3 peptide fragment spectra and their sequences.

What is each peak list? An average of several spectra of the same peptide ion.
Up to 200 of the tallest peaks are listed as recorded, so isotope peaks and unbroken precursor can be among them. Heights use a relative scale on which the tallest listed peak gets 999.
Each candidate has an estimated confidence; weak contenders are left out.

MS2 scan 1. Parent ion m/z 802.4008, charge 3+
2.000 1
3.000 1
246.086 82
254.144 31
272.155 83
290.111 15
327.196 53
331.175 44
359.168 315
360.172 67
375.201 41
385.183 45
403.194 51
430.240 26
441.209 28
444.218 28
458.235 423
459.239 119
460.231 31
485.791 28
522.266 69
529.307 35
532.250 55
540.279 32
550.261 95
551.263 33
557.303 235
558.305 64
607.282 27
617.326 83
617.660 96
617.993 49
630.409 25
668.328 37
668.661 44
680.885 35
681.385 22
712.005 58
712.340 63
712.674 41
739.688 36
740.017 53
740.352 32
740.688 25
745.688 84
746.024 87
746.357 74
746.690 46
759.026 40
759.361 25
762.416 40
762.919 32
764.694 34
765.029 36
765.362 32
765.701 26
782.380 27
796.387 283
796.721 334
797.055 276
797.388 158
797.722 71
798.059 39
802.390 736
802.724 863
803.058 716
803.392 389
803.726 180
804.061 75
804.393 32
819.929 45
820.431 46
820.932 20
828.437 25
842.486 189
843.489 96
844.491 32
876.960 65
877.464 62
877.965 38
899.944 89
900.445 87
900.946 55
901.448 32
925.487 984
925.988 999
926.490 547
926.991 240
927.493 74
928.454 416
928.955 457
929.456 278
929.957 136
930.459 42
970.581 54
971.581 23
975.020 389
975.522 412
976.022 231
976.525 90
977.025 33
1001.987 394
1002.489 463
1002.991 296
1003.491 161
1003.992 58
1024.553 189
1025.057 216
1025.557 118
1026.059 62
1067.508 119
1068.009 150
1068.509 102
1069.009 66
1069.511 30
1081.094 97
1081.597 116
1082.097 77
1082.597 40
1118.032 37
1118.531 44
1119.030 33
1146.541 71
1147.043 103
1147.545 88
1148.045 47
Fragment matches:
ion	m/z
p+++ M+1	802.72
p+++	802.39
p+++ M+2	803.06
y17++ M+1	1002.49
y16++ M+1	928.96
y16++	928.45
y17++	1001.99
p+++ M+3	803.39
p-H2O+++ M+1	796.72
y17++ M+2	1002.99
p-H2O+++	796.39
y16++ M+2	929.46
p-H2O+++ M+2	797.06
y8+	842.49
y17++ M+3	1003.49
p-H2O+++ M+3	797.39
y18++ M+1	1068.01
y16++ M+3	929.96
y18++	1067.51
y20++ M+1	1147.04
y18++ M+2	1068.51
y8+ M+1	843.49
b5+	550.26
y15++	899.94
y20++ M+2	1147.55
y19+++ M+1	746.02
y15++ M+1	900.45
y19+++	745.69
b3+	272.16
y19+++ M+2	746.36
y20++	1146.54
a5+	522.27
y18++ M+3	1069.01
y18+++ M+1	712.34
y18+++	712.01
y15++ M+2	900.95
b5-H2O+	532.25
y9+	970.58
b4+	403.19
y20++ M+3	1148.05
y19+++ M+3	746.69
y14++ M+1	820.43
b4-H2O+	385.18
y14++	819.93
y19++ M+1	1118.53
y18+++ M+2	712.67
a4+	375.20
y13++	762.42
y19++	1118.03
y20+++ M+1	765.03
y12++	680.89
y20+++	764.69
b5+ M+1	551.26
y19++ M+2	1119.03
y13++ M+1	762.92
y8+ M+2	844.49
y20+++ M+2	765.36
y15++ M+3	901.45
b3-H2O+	254.14
y9++	485.79
b6+	607.28
y20+++ M+3	765.70
y6+	630.41
y9+ M+1	971.58
y12++ M+1	681.39
y14++ M+2	820.93
GTM internal	290.11
Peptide call: LGTMFGC(+57.02)DYYNIKPDLVSLAK
Estimated confidence: 99%

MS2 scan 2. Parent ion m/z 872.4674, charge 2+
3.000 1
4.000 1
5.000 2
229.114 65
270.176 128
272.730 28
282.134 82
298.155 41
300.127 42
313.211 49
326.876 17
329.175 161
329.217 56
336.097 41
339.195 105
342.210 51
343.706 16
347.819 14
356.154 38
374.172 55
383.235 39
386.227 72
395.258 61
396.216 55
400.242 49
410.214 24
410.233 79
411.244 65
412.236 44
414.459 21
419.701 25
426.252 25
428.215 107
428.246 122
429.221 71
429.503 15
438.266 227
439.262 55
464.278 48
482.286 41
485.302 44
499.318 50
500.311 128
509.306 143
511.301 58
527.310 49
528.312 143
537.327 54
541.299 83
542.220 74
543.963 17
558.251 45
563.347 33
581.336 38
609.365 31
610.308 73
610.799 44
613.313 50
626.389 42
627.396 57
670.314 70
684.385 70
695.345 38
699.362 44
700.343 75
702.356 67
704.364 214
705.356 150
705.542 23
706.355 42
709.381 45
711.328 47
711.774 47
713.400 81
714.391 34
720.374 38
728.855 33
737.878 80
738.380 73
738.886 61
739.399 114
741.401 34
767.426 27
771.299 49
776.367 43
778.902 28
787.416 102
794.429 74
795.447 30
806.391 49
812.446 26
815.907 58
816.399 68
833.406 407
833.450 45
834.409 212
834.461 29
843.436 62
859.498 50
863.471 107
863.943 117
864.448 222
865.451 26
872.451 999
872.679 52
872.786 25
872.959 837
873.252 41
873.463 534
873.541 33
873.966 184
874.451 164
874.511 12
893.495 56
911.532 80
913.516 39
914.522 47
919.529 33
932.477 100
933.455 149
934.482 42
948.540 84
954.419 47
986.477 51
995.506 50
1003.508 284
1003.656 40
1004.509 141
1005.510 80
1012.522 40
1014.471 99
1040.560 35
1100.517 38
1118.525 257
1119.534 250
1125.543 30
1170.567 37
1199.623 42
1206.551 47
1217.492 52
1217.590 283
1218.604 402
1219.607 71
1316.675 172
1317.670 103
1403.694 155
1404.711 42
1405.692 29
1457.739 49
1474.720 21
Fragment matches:
ion	m/z
p++	872.45
p++ M+1	872.96
p++ M+2	873.46
y7+	833.41
y11+ M+1	1218.60
y9+	1003.51
y11+	1217.59
y10+	1118.53
y10+ M+1	1119.53
p-NH3++ M+1	864.45
y6+	704.36
y7+ M+1	834.41
p++ M+3	873.97
b13+	1316.68
y13+	1403.69
y6+ M+1	705.36
b6-H2O+	509.31
y9+ M+1	1004.51
b3+	270.18
b5+	428.25
p-NH3++	863.94
y4+	428.22
p-H2O++	863.47
b13+ M+1	1317.67
y15++	787.42
y8+	932.48
y5+	541.30
a8+	713.40
y9+ M+2	1005.51
y14++	737.88
b10+	911.53
b5-H2O+	410.23
b9-H2O+	794.43
y14++ M+1	738.38
y11+ M+2	1219.61
y7-NH3+	816.40
y13++	702.36
VE internal	229.11
y14++ M+2	738.89
y16++	815.91
b10-H2O+	893.50
y9-NH3+	986.48
a6+	499.32
b6+	527.31
y14-NH3+	1457.74
y11-H2O+	1199.62
b7+	626.39
y6+ M+2	706.36
y13+ M+1	1404.71
y10-H2O+	1100.52
b11+	1040.56
b8+	741.40
y14-H2O++	728.86
y13+ M+2	1405.69
y15-NH3++	778.90
b9+	812.45
y4-H2O+	410.21
y14+	1474.72
Peptide call: LGVASVVDAVEYLHSGK
Estimated confidence: 99%

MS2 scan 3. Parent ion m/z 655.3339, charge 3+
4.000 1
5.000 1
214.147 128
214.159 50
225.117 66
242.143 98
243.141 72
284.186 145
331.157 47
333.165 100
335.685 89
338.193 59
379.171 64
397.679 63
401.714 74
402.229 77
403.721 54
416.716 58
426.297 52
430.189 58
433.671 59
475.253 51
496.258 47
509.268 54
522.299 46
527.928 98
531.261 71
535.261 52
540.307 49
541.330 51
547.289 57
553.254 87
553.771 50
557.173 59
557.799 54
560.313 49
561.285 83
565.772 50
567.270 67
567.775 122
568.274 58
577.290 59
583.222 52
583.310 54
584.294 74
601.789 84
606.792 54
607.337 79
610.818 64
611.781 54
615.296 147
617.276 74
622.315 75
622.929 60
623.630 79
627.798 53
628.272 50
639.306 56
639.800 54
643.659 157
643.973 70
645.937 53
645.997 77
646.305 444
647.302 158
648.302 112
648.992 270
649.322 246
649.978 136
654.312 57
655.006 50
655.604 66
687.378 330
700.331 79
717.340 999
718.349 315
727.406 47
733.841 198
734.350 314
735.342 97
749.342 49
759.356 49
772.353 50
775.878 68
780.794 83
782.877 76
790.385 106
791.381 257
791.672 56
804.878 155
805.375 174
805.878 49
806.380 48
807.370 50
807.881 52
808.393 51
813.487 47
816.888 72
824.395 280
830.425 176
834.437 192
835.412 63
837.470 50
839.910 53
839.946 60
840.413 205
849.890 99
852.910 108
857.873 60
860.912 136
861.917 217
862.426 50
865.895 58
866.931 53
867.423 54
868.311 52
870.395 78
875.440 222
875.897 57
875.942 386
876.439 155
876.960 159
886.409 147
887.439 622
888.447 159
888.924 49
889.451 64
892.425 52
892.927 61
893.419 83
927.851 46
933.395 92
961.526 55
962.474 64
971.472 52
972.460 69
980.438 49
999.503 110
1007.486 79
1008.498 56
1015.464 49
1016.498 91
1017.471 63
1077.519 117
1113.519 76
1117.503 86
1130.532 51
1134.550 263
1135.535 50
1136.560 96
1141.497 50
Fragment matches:
ion	m/z
y6+	717.34
y8+	887.44
y5+	646.31
b6+	687.38
y6+ M+1	718.35
b10+	1134.55
b7+	834.44
y7+	830.43
y8+ M+1	888.45
y5+ M+1	647.30
b10++	567.78
b9+	1077.52
y5+ M+2	648.30
y15-NH3++	852.91
GLA internal	242.14
y9+	1016.50
b10-NH3+	1117.50
b2+	243.14
y8+ M+2	889.45
b10++ M+1	568.27
y11++	639.31
y11++ M+1	639.80
y10+	1130.53
y10++	565.77
b10+ M+1	1135.54
b5+	540.31
b5-H2O+	522.30
Peptide call: NKPLSFFNEGLADELNR
Estimated confidence: 99%

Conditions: The sample was obtained from Zea mays. Fragmentation = CID.